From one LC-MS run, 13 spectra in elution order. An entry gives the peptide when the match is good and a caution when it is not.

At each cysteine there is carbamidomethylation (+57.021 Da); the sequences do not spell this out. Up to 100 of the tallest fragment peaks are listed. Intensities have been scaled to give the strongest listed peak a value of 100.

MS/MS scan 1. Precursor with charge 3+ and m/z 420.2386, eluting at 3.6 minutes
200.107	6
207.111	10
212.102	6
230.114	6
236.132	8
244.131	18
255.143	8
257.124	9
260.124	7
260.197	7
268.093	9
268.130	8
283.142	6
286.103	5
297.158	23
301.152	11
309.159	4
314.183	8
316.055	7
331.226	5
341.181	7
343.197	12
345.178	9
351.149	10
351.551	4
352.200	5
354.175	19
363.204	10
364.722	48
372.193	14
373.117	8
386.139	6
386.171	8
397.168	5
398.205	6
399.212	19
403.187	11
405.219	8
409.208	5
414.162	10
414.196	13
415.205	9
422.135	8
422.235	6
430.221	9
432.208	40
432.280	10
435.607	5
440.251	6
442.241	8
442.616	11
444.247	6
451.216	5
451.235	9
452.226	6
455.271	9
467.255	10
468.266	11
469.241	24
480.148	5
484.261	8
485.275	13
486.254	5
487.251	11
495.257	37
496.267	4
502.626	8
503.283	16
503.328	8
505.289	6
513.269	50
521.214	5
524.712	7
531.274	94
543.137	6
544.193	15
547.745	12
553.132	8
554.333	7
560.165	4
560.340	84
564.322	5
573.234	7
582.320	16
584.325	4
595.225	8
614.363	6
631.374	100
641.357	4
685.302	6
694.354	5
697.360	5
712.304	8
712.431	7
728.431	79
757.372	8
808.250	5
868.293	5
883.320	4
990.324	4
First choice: KDSTVPAGATAIK (secure)
PTMs: none
Molecular formula: C54H95N15O19
Monoisotopic mass: 1257.6929 Da
Explained intensity: 50%
Protein match: Biotin/lipoyl attachment domain-containing protein (Cthe_0700, A3DDA6)
Annotation: 631.374 [y7] | 531.274 [b5] | 560.340 [y6] | 728.431 [y8] | 513.269 [b5-H2O] | 364.722 [y8++] | 432.208 [b4] | 469.241 [internal PAGATA] | 297.158 [internal PAGA] | 244.131 [b2] | 503.283 [a5] | 414.196 [b4-H2O] | 301.152 [internal AGAT] | 432.280 [y4] | 503.328 [y5] | 341.181 [b7-H2O++] | 260.197 [y2] | 614.363 [y7-NH3] | 398.205 [internal PAGAT] | 212.102 [internal GAT-H2O] | 230.114 [internal GAT]

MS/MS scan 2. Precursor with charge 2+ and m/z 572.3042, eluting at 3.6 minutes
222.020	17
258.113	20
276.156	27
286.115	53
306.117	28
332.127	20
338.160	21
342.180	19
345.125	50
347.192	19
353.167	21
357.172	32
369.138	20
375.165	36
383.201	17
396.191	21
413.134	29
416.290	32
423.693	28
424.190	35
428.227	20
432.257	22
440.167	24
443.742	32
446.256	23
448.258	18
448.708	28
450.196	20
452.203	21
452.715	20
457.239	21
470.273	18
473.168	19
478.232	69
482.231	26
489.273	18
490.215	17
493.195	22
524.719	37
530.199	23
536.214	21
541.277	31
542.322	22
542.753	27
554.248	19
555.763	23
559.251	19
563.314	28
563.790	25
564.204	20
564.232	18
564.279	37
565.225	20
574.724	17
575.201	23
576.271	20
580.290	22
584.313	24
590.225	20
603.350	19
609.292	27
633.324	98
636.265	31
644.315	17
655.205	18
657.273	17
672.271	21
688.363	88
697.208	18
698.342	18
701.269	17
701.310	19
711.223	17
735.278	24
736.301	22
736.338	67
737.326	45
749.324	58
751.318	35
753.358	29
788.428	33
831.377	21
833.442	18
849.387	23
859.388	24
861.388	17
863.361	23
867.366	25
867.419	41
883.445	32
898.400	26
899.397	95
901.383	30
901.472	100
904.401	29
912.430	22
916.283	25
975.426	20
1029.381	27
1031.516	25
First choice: IENVNQAVEK (probable)
PTMs: none
Molecular formula: C48H82N14O18
Monoisotopic mass: 1142.5932 Da
Explained intensity: 11%
Protein match: Methyl-accepting chemotaxis sensory transducer (Cthe_2663, A3DIT3)
Annotation: 901.472 [y8] | 688.363 [y6] | 357.172 [b3] | 276.156 [y2] | 563.790 [parent-NH3++] | 446.256 [y4] | 698.342 [b6]

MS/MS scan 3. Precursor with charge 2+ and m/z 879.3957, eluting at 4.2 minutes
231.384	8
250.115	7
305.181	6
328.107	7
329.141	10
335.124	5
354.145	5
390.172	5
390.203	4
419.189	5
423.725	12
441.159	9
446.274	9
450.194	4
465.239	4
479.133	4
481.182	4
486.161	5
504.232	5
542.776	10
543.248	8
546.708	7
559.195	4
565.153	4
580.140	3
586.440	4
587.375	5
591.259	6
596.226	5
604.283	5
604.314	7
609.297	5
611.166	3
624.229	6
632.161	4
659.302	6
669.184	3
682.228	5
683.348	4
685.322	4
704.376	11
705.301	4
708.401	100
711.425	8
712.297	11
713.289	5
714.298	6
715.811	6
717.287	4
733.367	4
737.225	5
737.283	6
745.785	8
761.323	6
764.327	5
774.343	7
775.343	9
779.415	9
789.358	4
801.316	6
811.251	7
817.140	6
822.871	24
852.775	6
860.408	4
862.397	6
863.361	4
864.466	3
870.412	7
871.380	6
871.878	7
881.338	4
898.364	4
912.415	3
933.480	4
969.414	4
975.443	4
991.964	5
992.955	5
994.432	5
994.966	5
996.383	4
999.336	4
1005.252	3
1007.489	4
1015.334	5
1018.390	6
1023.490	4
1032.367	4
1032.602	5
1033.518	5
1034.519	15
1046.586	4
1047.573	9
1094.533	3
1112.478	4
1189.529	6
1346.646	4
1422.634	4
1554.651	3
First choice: NPPASANMDAADVNADGK (probable)
PTMs: none
Molecular formula: C70H112N22O29S
Monoisotopic mass: 1756.7686 Da
Explained intensity: 5%
Protein match: Endoglucanase G (celG, Q05332)
Annotation: 504.232 [y5] | 975.443 [y10] | 898.364 [b9] | 969.414 [b10] | 860.408 [y9] | 390.203 [y4] | 450.194 [b5-NH3] | 881.338 [b9-NH3] | 1554.651 [b16]

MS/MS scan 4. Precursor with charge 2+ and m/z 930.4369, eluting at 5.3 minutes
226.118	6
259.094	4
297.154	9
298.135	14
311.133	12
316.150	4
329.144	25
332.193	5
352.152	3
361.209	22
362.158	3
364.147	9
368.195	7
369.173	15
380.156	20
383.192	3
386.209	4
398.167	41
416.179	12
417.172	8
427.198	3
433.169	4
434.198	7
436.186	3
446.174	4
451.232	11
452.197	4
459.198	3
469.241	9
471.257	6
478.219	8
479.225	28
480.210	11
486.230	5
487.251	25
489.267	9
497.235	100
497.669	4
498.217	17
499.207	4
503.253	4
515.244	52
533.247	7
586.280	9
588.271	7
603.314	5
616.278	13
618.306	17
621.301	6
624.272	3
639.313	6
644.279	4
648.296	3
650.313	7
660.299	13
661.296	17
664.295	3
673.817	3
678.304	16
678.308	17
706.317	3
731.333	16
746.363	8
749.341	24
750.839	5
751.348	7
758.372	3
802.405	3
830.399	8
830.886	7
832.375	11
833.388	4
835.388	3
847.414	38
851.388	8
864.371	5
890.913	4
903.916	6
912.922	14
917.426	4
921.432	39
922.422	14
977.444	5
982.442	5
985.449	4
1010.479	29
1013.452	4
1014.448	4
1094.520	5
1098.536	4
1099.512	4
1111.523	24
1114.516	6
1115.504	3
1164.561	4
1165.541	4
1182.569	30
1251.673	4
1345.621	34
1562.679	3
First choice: EAQSVYATYTQEQVDK (secure)
PTMs: none
Molecular formula: C80H122N20O31
Monoisotopic mass: 1858.8585 Da
Explained intensity: 59%
Protein match: Aldehyde-alcohol dehydrogenase (Cthe_0423, A3DCI2)
Annotation: 497.235 [b5-H2O] | 515.244 [b5] | 398.167 [b4-H2O] | 921.432 [parent-H2O++] | 847.414 [y7] | 1345.621 [y11] | 1182.569 [y10] | 1010.479 [y8] | 487.251 [a5] | 329.144 [b3] | 749.341 [b7] | 1111.523 [y9] | 361.209 [y3] | 678.308 [b6] | 498.217 [b5-NH3] | 618.306 [y5] | 731.333 [b7-H2O] | 660.299 [b6-H2O] | 311.133 [b3-H2O] | 416.179 [b4] | 832.375 [b8-H2O] | 489.267 [y4] | 746.363 [y6] | 830.399 [y14++] | 650.313 [a6] | 1114.516 [b10] | 471.257 [y4-H2O] | 1014.448 [b9 isotope] | 1013.452 [b9] | 1165.541 [y10-NH3] | 1164.561 [y10-H2O]

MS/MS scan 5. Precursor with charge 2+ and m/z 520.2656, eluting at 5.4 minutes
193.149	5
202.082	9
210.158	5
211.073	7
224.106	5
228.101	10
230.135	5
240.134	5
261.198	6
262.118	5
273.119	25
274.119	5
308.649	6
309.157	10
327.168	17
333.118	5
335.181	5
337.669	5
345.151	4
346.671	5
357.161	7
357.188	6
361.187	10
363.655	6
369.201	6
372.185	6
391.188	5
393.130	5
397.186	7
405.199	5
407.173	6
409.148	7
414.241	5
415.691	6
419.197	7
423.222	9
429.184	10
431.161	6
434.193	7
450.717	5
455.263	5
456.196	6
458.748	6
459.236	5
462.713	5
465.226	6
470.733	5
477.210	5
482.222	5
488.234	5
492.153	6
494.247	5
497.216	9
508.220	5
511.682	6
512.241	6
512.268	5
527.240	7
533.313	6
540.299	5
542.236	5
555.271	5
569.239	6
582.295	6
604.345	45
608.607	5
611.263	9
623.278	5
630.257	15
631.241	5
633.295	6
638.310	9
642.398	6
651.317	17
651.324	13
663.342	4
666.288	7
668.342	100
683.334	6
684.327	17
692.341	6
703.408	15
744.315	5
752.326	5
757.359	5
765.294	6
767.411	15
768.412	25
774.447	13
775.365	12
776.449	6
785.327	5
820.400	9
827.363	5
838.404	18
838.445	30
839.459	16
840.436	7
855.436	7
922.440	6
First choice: SNAVFNM[Oxidation]IK (secure)
PTMs: oxidation on M7
Molecular formula: C45H74N12O14S
Monoisotopic mass: 1038.5168 Da
Explained intensity: 33%
Protein match: Endo-1,4-beta-xylanase Z (xynZ, P10478)
Annotation: 668.342 [y5] | 604.345 [y5-CH4SO] | 838.445 [y7] | 273.119 [b3] | 651.317 [y5-NH3] | 703.408 [y6-CH4SO] | 767.411 [y6] | 774.447 [y7-CH4SO] | 361.187 [internal VFN] | 202.082 [b2] | 372.185 [b4] | 633.295 [b6] | 508.220 [internal VFNM[Oxidation]]

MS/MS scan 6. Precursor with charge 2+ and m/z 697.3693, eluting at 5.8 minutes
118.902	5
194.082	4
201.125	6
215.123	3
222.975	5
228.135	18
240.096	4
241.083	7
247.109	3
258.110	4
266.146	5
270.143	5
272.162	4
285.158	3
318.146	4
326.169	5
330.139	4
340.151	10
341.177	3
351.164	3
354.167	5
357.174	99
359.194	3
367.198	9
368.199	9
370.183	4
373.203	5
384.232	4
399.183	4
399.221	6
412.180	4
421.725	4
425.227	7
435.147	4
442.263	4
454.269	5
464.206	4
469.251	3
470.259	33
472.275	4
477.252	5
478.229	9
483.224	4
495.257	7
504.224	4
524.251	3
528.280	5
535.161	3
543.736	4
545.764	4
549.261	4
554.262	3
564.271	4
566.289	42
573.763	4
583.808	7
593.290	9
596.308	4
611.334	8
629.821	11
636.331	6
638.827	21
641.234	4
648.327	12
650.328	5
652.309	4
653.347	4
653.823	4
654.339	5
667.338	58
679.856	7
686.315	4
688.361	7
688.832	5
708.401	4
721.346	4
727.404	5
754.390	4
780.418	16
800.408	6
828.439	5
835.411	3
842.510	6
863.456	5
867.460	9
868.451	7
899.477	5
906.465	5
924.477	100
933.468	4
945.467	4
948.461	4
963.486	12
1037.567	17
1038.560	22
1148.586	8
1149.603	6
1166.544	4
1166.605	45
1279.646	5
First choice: VQEIGSITAQYGK (secure)
PTMs: none
Molecular formula: C61H100N16O21
Monoisotopic mass: 1392.7249 Da
Explained intensity: 61%
Protein match: Iron-containing alcohol dehydrogenase (Cthe_0394, A3DCF3)
Annotation: 924.477 [y9] | 357.174 [b3] | 667.338 [y6] | 1166.605 [y11] | 566.289 [y5] | 470.259 [b4] | 638.827 [y12-H2O++] | 228.135 [b2] | 1037.567 [y10] | 780.418 [y7] | 340.151 [b3-NH3] | 867.460 [y8] | 367.198 [y3] | 478.229 [y4-NH3] | 1148.586 [y11-H2O] | 425.227 [y8-H2O++] | 583.808 [y11++] | 688.361 [parent-H2O++] | 495.257 [y4] | 201.125 [internal SI] | 906.465 [y9-H2O] | 899.477 [b9] | 828.439 [b8] | 727.404 [b7] | 240.096 [internal QE-H2O] | 258.110 [internal QE] | 442.263 [a4] | 596.308 [b6-H2O] | 549.261 [y5-NH3] | 359.194 [internal GSIT]

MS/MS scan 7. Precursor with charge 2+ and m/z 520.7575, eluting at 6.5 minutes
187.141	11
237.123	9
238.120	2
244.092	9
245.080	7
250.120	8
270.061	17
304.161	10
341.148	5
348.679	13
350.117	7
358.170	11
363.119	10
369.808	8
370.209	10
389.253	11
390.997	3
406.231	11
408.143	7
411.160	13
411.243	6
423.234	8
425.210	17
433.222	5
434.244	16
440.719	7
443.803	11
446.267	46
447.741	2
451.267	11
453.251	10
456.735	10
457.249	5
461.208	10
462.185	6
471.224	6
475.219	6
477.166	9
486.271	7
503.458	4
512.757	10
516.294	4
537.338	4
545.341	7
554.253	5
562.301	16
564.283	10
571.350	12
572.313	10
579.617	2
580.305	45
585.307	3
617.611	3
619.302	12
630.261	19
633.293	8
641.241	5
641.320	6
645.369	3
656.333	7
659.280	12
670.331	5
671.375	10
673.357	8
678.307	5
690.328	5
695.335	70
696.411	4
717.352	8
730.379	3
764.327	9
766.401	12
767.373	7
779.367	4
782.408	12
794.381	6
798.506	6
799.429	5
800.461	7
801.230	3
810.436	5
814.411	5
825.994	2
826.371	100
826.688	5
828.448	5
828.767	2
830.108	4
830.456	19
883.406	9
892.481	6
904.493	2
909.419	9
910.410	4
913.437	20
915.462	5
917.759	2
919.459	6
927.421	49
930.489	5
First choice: ITMDEYIR (secure)
PTMs: none
Molecular formula: C45H73N11O15S
Monoisotopic mass: 1039.5008 Da
Explained intensity: 35%
Protein match: PpiC-type peptidyl-prolyl cis-trans isomerase (Cthe_0555, A3DCW2)
Annotation: 826.371 [y6] | 695.335 [y5] | 927.421 [y7] | 580.305 [y4] | 562.301 [y4-H2O] | 434.244 [y3-NH3] | 187.141 [a2] | 451.267 [y3] | 461.208 [b4] | 909.419 [y7-H2O] | 477.166 [internal TMDE] | 408.143 [internal DEY] | 678.307 [y5-NH3] | 910.410 [y7-NH3]

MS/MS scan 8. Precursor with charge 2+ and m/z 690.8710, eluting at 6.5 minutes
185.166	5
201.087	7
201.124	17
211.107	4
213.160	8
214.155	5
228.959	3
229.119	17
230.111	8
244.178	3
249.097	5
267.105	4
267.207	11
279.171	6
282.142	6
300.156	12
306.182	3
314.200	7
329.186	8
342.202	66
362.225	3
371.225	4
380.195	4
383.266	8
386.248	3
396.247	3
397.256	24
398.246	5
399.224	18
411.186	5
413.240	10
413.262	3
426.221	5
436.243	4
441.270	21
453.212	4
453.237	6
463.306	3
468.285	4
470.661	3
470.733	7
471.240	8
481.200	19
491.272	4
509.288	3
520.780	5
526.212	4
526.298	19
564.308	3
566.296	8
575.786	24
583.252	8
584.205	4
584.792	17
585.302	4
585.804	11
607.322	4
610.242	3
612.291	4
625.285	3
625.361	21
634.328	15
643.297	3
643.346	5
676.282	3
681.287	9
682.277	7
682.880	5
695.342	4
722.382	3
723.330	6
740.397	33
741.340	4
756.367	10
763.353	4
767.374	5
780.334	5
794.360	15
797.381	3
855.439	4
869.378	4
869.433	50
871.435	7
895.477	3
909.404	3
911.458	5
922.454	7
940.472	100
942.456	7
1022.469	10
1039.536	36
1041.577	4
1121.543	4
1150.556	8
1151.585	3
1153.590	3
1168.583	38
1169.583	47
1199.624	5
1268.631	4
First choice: IVEVAEDVEHLK (secure)
PTMs: none
Molecular formula: C61H101N15O21
Monoisotopic mass: 1379.7296 Da
Explained intensity: 66%
Protein match: Alcohol dehydrogenase GroES domain protein (Cthe_0388, A3DCE7)
Annotation: 940.472 [y8] | 342.202 [b3] | 869.433 [y7] | 1169.583 [y10 isotope] | 1168.583 [y10] | 1039.536 [y9] | 740.397 [y6] | 397.256 [y3] | 575.786 [y10-H2O++] | 625.361 [y5] | 441.270 [b4] | 481.200 [internal DVEH] | 526.298 [y4] | 399.224 [internal VEVA] | 201.124 [internal VE-CO] | 229.119 [internal VE] | 584.792 [y10++] | 634.328 [y11++] | 300.156 [internal EVA] | 756.367 [b7] | 1150.556 [y10-H2O] | 213.160 [b2] | 470.733 [y8++] | 922.454 [y8-H2O] | 201.087 [internal AE] | 282.142 [internal EVA-H2O] | 426.221 [y7-H2O++] | 185.166 [a2] | 211.107 [internal VE-H2O] | 855.439 [b8] | 1121.543 [b10] | 722.382 [y6-H2O]

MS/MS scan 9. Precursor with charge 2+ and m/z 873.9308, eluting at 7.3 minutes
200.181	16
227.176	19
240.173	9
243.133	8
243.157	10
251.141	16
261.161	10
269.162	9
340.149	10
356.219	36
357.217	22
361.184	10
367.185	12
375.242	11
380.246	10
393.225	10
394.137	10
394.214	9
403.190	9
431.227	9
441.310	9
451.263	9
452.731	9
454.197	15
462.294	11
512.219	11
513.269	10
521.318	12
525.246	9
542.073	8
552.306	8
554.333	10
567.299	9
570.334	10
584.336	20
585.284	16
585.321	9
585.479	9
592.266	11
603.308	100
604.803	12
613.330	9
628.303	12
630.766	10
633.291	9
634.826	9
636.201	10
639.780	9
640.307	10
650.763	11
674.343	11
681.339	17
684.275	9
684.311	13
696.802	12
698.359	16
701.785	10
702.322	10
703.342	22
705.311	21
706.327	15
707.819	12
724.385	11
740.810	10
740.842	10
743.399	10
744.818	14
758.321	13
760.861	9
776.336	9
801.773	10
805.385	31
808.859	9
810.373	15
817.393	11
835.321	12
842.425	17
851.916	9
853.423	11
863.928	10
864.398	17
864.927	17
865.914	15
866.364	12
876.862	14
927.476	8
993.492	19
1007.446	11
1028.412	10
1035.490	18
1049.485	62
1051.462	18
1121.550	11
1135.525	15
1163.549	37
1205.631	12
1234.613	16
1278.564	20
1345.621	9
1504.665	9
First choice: LIELDNPDNYGENIK (probable)
PTMs: none
Molecular formula: C76H119N19O28
Monoisotopic mass: 1745.8472 Da
Explained intensity: 24%
Protein match: non-specific serine/threonine protein kinase (Cthe_0574, A3DCY1)
Annotation: 1049.485 [y9] | 1163.549 [y10] | 356.219 [b3] | 357.217 [y3-NH3] | 584.336 [b5] | 1278.564 [y11] | 227.176 [b2] | 864.927 [parent-H2O++] | 681.339 [b6-NH3] | 698.359 [b6] | 706.327 [y6-NH3] | 817.393 [y14++] | 630.766 [y11-H2O++] | 525.246 [y9++] | 808.859 [y14-NH3++] | 639.780 [y11++] | 760.861 [y13++]

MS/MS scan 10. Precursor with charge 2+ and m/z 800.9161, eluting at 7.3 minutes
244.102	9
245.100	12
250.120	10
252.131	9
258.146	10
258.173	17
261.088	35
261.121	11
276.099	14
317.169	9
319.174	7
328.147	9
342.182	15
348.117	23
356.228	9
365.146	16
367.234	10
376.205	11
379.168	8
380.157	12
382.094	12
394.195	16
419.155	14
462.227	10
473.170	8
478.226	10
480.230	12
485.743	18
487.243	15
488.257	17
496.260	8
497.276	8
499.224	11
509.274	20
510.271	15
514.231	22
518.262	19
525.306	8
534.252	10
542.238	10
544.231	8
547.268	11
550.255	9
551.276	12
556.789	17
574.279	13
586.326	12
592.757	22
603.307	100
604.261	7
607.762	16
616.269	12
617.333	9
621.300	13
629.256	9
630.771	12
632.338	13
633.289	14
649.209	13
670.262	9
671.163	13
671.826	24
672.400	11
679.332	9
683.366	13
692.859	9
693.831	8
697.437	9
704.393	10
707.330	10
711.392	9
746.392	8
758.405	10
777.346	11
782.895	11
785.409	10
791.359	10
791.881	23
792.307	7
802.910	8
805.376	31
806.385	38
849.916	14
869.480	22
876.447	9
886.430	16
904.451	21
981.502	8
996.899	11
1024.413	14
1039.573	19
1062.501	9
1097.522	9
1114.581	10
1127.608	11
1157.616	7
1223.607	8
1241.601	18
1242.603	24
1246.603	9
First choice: LM[Oxidation]VDSGLATPLNPEK (probable)
PTMs: oxidation on M2
Molecular formula: C69H117N17O24S
Monoisotopic mass: 1599.8178 Da
Explained intensity: 11%
Protein match: Phosphoenolpyruvate carboxykinase [GTP] (pckG, A3DJE3)
Annotation: 869.480 [y8] | 904.451 [b9] | 1039.573 [y10] | 886.430 [b9-H2O] | 342.182 [b3-H2O] | 487.243 [y4] | 1114.581 [b11] | 258.146 [y2-H2O] | 876.447 [a9] | 1223.607 [y12-H2O]

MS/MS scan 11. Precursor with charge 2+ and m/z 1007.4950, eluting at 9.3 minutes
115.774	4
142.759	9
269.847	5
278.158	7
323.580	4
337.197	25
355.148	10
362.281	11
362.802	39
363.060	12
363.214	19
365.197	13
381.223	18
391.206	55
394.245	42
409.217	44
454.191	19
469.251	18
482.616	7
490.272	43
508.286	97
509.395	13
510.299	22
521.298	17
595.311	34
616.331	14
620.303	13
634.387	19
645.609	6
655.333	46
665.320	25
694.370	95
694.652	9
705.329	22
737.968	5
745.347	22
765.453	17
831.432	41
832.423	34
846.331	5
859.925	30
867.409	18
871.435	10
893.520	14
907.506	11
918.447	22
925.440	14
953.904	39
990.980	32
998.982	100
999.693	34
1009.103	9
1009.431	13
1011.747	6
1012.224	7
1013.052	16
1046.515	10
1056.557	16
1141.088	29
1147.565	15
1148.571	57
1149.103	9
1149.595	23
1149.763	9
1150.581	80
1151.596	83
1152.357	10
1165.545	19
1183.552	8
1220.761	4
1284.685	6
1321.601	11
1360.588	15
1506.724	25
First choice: GHTLVWHSQTPDWFFR (favoured) or HGTLVWHSQTPDWFFR (outside chance)
Two adjacent residues could be the other way round.
Annotation for the first candidate: 998.982 [parent-NH3++] | 508.286 [b5] | 694.370 [b6] | 391.206 [b4-H2O] | 655.333 [y4] | 409.217 [b4] | 490.272 [b5-H2O] | 831.432 [b7] | 859.925 [y13++] | 918.447 [b8] | 745.347 [y11-NH3++] | 1165.545 [y9-H2O] | 469.251 [y3] | 867.409 [y6] | 381.223 [a4] | 1147.565 [b10] | 1046.515 [b9] | 1183.552 [y9]

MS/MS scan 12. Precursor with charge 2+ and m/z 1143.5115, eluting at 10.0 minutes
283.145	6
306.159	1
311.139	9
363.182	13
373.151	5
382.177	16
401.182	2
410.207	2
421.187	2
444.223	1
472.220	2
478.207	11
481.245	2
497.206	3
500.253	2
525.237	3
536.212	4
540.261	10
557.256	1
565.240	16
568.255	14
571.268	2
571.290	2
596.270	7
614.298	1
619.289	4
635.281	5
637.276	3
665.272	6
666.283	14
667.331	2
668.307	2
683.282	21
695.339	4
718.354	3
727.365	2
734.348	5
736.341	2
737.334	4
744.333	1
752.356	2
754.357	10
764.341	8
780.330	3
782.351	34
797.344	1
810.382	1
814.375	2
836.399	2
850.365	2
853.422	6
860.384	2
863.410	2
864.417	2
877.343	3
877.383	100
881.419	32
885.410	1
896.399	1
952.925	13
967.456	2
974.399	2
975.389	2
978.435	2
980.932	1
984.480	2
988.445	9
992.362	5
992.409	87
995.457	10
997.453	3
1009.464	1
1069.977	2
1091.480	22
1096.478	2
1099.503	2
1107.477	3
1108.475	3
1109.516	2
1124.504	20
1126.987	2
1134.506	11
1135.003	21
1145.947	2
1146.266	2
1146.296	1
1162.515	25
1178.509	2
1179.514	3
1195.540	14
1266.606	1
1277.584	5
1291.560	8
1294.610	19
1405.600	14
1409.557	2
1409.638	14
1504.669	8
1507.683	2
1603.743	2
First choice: FYAWDVVNEAVDPNTSDGMR (secure)
PTMs: none
Molecular formula: C100H144N26O34S
Monoisotopic mass: 2285.0059 Da
Explained intensity: 85%
Protein match: Beta-xylanase (Cthe_1838, A3DGI0)
Annotation: 877.383 [y8] | 992.409 [y9] | 782.351 [b6] | 881.419 [b7] | 1162.515 [y11] | 1091.480 [y10] | 683.282 [b5] | 1135.003 [parent-NH3++] | 1124.504 [b9] | 1294.610 [b11] | 382.177 [b3] | 565.240 [y5] | 1195.540 [b10] | 666.283 [y6] | 1409.638 [b12] | 568.255 [b4] | 1405.600 [y13] | 363.182 [y3] | 952.925 [y17++] | 1134.506 [parent-H2O++] | 478.207 [y4] | 754.357 [a6] | 995.457 [b8] | 540.261 [a4] | 988.445 [y18++] | 311.139 [b2] | 1504.669 [y14] | 764.341 [b6-H2O] | 1291.560 [y12] | 853.422 [a7] | 283.145 [a2] | 665.272 [b5-H2O] | 373.151 [internal AWD] | 1277.584 [b11-NH3] | 536.212 [internal YAWD] | 780.330 [y7] | 1108.475 [b9-NH3 isotope] | 1107.477 [b9-NH3] | 637.276 [y12-H2O++] | 978.435 [b8-NH3] | 472.220 [internal AWDV] | 401.182 [internal WDV] | 863.410 [b7-H2O] | 974.399 [y9-H2O] | 975.389 [y9-NH3] | 500.253 [internal WDVV] | 1603.743 [y15] | 1178.509 [b10-NH3] | 1069.977 [y19++] | 421.187 [internal YAW] | 306.159 [y2]

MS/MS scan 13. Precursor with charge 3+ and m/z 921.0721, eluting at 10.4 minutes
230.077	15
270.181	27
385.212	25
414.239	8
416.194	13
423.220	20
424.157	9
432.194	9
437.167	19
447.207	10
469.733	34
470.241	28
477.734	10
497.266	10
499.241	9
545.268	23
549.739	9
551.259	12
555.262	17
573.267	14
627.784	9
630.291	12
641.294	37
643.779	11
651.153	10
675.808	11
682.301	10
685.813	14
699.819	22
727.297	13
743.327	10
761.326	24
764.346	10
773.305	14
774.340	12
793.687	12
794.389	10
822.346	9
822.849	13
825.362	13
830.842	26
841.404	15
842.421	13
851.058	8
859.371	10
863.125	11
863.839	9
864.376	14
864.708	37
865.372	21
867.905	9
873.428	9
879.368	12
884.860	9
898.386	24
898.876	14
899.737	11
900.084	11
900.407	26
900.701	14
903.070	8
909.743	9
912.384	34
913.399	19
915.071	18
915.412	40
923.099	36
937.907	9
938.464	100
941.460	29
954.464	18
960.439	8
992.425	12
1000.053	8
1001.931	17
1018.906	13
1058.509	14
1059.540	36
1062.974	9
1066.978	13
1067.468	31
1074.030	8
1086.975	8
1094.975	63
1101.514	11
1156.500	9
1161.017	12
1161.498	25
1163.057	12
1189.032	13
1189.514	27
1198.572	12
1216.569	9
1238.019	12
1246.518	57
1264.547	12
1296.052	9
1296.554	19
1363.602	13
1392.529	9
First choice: GLVDGMGMQSHWVM[Oxidation]DYPSISMFEK (secure)
PTMs: oxidation on M14
Molecular formula: C121H181N29O37S4
Monoisotopic mass: 2760.2056 Da
Explained intensity: 50%
Protein match: Beta-xylanase (Cthe_1838, A3DGI0)
Annotation: 938.464 [y8] | 1094.975 [y18++] | 1246.518 [y21++] | 915.412 [parent-NH3+++] | 641.294 [y5] | 864.708 [y22+++ isotope] | 469.733 [y8++] | 912.384 [b16++] | 270.181 [b3] | 830.842 [b15++] | 385.212 [b4] | 1161.498 [b21-NH3++] | 761.326 [b8] | 699.819 [b13++] | 423.220 [y3] | 1296.554 [y22++ isotope] | 915.071 [parent-H2O+++] | 555.262 [b6-H2O] | 841.404 [y7] | 864.376 [y22+++] | 573.267 [b6] | 822.849 [b15-NH3++ isotope] | 1189.032 [y20++] | 1363.602 [y11] | 551.259 [y9++] | 1238.019 [y21-NH3++] | 630.291 [b7] | 992.425 [y16-NH3++] | 1161.017 [b21-H2O++] | 899.737 [parent-CH4SO+++] | 1101.514 [y9] | 764.346 [b14-H2O++] | 682.301 [y11++] | 743.327 [b8-H2O] | 1296.052 [y22++] | 1216.569 [y10] | 1062.974 [y18-CH4SO++] | 822.346 [b15-NH3++]

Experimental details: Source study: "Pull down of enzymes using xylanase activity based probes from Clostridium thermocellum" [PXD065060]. Derived from Acetivibrio thermocellus DSM 2360. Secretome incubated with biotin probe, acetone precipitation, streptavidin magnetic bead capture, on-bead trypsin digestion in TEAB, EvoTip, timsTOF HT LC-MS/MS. Sample conditions: strain: DSM 2360; material: secretome; medium: MTC medium with cellobiose. Digested with trypsin. Instrument of acquisition: timsTOF HT.